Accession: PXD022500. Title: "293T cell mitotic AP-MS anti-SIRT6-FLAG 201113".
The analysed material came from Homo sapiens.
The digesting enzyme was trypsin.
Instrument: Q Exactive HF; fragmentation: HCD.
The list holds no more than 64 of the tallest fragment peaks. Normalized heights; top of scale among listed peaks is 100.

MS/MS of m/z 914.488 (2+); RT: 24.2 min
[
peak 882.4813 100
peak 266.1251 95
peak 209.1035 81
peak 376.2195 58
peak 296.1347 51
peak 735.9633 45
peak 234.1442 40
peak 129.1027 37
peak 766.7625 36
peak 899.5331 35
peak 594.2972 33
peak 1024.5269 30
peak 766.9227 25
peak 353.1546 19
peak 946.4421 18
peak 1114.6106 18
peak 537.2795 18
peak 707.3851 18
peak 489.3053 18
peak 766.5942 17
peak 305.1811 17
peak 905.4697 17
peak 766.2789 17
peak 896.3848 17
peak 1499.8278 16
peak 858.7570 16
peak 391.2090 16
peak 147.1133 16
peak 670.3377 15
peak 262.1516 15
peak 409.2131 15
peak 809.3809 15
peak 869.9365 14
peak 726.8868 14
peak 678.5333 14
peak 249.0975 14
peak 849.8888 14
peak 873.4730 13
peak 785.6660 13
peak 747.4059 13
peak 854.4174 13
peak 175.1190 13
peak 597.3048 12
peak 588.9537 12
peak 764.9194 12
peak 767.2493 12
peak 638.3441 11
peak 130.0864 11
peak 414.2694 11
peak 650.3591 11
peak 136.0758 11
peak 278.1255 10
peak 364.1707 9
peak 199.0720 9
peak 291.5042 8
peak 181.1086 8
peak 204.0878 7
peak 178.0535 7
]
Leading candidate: not identified